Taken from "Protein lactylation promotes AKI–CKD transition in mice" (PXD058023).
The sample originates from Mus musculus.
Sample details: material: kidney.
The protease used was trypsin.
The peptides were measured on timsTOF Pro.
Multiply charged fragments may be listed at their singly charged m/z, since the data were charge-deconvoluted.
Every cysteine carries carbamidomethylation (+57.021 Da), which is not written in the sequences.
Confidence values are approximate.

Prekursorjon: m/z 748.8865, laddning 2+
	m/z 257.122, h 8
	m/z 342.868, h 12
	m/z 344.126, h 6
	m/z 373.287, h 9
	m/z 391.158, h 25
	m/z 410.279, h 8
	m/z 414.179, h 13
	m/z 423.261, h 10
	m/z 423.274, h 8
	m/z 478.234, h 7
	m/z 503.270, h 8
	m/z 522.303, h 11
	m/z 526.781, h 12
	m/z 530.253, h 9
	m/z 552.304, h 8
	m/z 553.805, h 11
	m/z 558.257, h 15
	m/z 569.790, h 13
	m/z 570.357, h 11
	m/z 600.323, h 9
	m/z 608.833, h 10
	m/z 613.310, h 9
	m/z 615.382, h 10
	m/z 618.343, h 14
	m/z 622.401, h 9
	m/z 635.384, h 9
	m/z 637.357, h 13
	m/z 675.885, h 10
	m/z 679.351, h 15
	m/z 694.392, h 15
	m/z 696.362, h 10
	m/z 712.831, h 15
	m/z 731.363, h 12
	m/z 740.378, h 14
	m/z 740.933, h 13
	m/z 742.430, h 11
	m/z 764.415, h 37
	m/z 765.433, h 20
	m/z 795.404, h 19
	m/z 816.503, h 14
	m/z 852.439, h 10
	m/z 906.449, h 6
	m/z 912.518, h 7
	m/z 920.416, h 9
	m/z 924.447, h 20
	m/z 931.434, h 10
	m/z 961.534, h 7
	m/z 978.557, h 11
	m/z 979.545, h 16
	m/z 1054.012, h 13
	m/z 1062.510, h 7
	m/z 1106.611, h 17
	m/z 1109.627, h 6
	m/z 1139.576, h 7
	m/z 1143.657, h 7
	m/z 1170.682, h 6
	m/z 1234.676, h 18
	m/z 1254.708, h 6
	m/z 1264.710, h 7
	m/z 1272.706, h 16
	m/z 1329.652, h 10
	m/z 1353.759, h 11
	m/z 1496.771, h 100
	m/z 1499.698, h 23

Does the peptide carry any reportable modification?
Yes, hydroxyisobutyrylation on K5.

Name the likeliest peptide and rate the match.
1. DFQQK[hydroxyisobutyryl]ELDFIK (fairly high)

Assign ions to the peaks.
391.158 b3, 553.805 y8++, 608.833 y9-H2O++, 618.343 y5-NH3, 635.384 y5, 740.378 parent-NH3++, 764.415 y6, 961.534 y7-NH3, 978.557 y7, 1106.611 y8, 1234.676 y9, 1496.771 parent

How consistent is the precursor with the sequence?
theoretical_mz=748.8852; error=+1.7 ppm.